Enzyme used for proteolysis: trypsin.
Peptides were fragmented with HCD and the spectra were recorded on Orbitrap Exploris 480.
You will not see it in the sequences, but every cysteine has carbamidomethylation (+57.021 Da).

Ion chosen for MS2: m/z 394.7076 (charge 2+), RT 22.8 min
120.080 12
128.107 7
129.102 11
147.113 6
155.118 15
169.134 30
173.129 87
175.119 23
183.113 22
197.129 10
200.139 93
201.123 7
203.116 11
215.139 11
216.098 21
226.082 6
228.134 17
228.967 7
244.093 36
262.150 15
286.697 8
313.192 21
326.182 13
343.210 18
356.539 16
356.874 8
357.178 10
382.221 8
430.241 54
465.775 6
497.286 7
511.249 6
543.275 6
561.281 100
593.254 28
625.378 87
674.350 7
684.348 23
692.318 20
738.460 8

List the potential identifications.
1. NLMSPAR | fairly high, 90%

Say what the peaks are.
175.119 (y1), 200.139 (a2), 228.134 (b2), 326.182 (y3-NH3), 343.210 (y3), 430.241 (y4), 543.275 (y5-H2O), 561.281 (y5)

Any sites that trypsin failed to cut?
Missed sites: 0.